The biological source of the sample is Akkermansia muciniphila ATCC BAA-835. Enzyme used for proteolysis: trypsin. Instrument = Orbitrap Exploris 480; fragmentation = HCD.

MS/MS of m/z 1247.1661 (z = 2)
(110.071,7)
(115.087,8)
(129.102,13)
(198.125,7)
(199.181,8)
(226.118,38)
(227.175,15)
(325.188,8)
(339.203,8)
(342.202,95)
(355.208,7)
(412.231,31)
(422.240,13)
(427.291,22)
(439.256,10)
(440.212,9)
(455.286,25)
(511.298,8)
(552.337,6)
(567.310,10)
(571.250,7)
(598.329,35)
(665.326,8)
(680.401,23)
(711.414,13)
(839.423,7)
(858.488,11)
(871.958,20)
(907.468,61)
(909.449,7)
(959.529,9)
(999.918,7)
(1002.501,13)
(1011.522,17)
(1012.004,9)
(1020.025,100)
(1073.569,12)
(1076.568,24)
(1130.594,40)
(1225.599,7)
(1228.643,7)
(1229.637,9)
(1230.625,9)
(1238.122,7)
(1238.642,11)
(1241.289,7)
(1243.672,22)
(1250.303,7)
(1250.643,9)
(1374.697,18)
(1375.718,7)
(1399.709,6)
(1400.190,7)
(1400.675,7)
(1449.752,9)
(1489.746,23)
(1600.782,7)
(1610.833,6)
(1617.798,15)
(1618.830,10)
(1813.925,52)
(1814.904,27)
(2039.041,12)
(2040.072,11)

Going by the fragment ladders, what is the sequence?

With a charge of 2+, the precursor at m/z 1247.1661 amounts to 2492.318 Da as a neutral molecule.

Stepping through the y ions from the C-terminus, beginning from water plus a proton (19.018):
y ion 355.208: +336.190 = residues left unassigned
y ion 412.231: +57.023 = G
y ion 511.298: +99.067 = V
y ion 598.329: +87.031 = S
y ion 711.414: +113.085 = L/I
y ion 858.488: +147.074 = F
y ion 959.529: +101.041 = T
y ion 1073.569: +114.040 = N
y ion 1130.594: +57.025 = G
y ion 1243.672: +113.078 = L/I
y ion 1374.697: +131.025 = M
y ion 1617.798: +243.101 = possibly D + Q, or E + N, or G + W (order not shown)
y ion 1813.925: +196.127 = possibly P + V (order not shown)
y ion 2039.041: +225.116 = possibly P + Q (order not shown)
Remaining mass between the last y ion and MH+: 454.28 = residues left unassigned

b ions: N-terminus first, starting mass one proton (1.007):
b2 227.175: +226.168 = a mass that would fit L/I + L/I
b3 342.202: +115.027 = D
b4 455.286: +113.084 = L/I
b5 552.337: +97.051 = P
b6 680.401: +128.064 = Q
b ion 1250.643: +570.242 = residues left unassigned

Combined: [226.168 Da]DLPQ[196.127 Da][243.101 Da]MLGNTFLSVG[336.190 Da]. These steps give only the mass of each gap. L is written for L/I.

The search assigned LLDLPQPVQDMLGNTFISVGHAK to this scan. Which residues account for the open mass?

LL weighs 226.168, for the gap of 226.168.
PV weighs 196.121, for the gap of 196.127.
QD weighs 243.086, for the gap of 243.101.
HAK weighs 336.191, for the gap of 336.190.
Its calculated mass is 2492.310 Da, and the precursor gives 2492.318.

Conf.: secure, 99%
Fragment ions: 110.071 H immonium, 129.102 y1-H2O, 198.125 int. PQ-CO, 199.181 a2, 226.118 int. PQ, 227.175 b2, 325.188 int. QPV, 339.203 int. LPQ, 342.202 b3, 355.208 y3, 412.231 y4, 422.240 int. PQPV, 427.291 a4, 439.256 int. LDLP, 440.212 int. PVQD, 455.286 b4, 511.298 y5, 552.337 b5, 571.250 int. PVQDM, 598.329 y6, 665.326 int. PQPVQD, 680.401 b6, 711.414 y7, 858.488 y8, 907.468 y17^2+, 959.529 y9, 1011.522 y19-NH3^2+, 1020.025 y19^2+, 1073.569 y10, 1076.568 y20^2+, 1130.594 y11, 1238.642 prec-NH3^2+, 1243.672 y12, 1250.643 b11, 1374.697 y13, 1489.746 y14, 1600.782 y15-NH3, 1617.798 y15, 1618.830 b15-NH3, 1813.925 y17, 2039.041 y19